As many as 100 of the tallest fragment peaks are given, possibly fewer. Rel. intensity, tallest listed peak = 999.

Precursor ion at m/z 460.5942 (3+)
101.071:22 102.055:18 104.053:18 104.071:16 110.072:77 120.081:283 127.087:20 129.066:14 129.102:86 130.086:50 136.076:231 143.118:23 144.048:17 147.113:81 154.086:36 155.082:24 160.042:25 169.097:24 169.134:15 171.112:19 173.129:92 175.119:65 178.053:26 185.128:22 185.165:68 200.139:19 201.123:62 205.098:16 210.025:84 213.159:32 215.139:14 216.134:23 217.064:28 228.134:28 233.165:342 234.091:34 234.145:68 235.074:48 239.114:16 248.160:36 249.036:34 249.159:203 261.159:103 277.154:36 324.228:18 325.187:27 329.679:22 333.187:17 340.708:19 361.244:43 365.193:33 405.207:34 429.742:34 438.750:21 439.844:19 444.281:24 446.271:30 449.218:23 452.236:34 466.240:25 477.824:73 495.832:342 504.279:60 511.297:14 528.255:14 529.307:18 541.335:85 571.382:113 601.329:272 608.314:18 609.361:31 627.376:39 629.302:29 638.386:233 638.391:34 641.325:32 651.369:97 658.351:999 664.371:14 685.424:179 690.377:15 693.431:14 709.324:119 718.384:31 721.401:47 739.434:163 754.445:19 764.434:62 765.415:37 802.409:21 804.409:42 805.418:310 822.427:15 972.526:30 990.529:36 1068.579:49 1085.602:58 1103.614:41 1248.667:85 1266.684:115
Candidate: LYINHTPPPLSK (99%)
Mods: none; Elemental formula: C65H102N16O17; Matched intensity: 27%; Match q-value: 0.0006; Precursor neutral mass: 1378.761 Da; Residues the ladder does not order: P9-L10
Fragment assignments: y6 at 638.386, Y immonium at 136.076, a2 at 249.159, y7 at 739.434, y11 at 1266.684, y1-H2O at 129.102, y11-H2O at 1248.667, y5 at 541.335, y1 at 147.113, H immonium at 110.072, y2 at 234.145, b4 at 504.279, y10-H2O at 1085.602, y1-NH3 at 130.086, y10 at 1103.614, y9 at 990.529, b2 at 277.154, y8-H2O²⁺ at 429.742, int INH at 365.193, y9-H2O at 972.526, int INHT at 466.240, y4 at 444.281, y2-H2O at 216.134, y8²⁺ at 438.750, int YINH at 528.255

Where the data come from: The enzyme used for digestion was trypsin. Instrument used: Q Exactive Plus.